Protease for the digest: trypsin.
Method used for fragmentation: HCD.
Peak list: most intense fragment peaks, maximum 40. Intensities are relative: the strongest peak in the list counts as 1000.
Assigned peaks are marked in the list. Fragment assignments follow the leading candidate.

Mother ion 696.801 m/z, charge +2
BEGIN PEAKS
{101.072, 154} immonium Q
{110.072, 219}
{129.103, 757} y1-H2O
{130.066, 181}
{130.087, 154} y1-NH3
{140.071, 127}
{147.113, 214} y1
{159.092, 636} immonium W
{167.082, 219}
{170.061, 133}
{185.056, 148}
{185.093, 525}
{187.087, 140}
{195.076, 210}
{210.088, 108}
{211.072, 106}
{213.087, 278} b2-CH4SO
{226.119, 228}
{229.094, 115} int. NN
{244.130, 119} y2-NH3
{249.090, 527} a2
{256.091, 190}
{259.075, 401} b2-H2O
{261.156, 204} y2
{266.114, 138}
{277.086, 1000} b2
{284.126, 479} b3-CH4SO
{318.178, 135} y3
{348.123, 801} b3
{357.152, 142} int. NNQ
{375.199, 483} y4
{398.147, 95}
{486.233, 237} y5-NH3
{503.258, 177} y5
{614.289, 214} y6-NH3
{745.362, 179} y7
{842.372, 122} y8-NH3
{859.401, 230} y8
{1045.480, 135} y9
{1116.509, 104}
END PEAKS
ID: M(ox)EAWNNQQGGNK
Probability: 0.99
Lower-ranked matches: -
Mods: oxidation on M1
Molecular formula: C56H85N19O21S
Calculated mass: 1391.5888 Da
Intensity explained: 73%
Observed mass: 1391.587 Da
Cleavage: one end was not made by the enzyme